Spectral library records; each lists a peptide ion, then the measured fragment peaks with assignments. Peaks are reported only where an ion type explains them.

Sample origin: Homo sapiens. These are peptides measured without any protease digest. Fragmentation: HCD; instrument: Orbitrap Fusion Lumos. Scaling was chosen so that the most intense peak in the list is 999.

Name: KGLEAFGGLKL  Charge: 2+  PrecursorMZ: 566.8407
1004.58;376 <y10+>
1001.58;56 <b10+>
986.57;25 <y10-H2O+>
947.56;87 <y9+>
873.48;999 <b9+>
855.47;100 <b9-H2O+>
845.49;233 <a9+>
834.47;105 <y8+>
816.46;31 <y8-H2O+>
760.40;248 <b8+>
743.38;32 <b8-NH3+>
742.39;39 <b8-H2O+>
705.43;110 <y7+>
703.38;39 <b7+>
646.36;65 <b6+>
634.39;69 <y6+>
558.33;242 <parent-NH3++>
557.83;87 <parent-H2O++>
501.29;27 <b10++>
499.29;59 <b5+>
492.29;32 <b10-H2O++>
487.32;62 <y5+>
430.30;23 <y4+>
428.25;50 <b4+>
411.22;17 <b4-NH3+>
410.24;24 <b4-H2O+>
375.20;23 <internal FGGL>
373.28;25 <y3+>
299.21;44 <b3+>
281.20;18 <b3-H2O+>
260.20;282 <y2+>
243.17;49 <y2-NH3+>
242.19;62 <y2-H2O+>
186.12;28 <b2+>
171.11;17 <internal GL>
169.10;23 <b2-NH3+>
143.12;17 <internal GL-CO>
132.10;29 <y1+>
120.08;69 <imm. F>
Reliability: 99%